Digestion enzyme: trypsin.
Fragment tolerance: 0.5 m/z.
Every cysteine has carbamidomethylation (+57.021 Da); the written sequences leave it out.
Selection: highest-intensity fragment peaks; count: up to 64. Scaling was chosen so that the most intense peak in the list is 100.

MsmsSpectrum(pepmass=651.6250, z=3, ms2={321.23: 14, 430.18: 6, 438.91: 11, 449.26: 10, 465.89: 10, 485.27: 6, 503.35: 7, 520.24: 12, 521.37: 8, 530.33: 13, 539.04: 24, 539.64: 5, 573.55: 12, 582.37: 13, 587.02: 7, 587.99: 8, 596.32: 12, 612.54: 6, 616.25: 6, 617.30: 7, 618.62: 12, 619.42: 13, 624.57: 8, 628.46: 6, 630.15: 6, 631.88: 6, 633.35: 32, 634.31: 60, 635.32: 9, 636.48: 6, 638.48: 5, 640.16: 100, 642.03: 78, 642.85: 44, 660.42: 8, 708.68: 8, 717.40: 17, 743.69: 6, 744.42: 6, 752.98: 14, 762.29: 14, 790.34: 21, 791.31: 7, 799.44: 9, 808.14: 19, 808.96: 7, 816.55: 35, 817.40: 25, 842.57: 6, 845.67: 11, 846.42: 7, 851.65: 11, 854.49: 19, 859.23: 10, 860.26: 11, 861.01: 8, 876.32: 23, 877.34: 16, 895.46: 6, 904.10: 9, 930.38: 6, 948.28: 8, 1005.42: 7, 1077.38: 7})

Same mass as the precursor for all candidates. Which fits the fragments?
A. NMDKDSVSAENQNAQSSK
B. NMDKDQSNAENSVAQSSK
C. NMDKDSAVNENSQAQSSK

NMDKDSVSAENQNAQSSK (A). Match counts for b and y ions: 23 for A, 11 for B and 13 for C.

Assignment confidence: almost certain, 99%
Labelled peaks: 321.23 (y3), 449.26 (y4), 465.89 (b9-H2O++), 520.24 (y5), 539.04 (y10++ or b10++), 582.37 (y11++), 596.32 (b11++), 616.25 (y6-H2O), 617.30 (y6-NH3), 631.88 (y12++), 634.31 (y6), 635.32 (y6 iso1), 660.42 (b12++), 717.40 (b13++), 752.98 (b14++), 762.29 (y7 or a7), 790.34 (b7), 791.31 (b7 iso1), 816.55 (b15++), 854.49 (y16++), 860.26 (b16++ or b8-NH3), 876.32 (y8), 904.10 (b17++), 930.38 (b9-H2O), 948.28 (b9), 1005.42 (y9), 1077.38 (b10)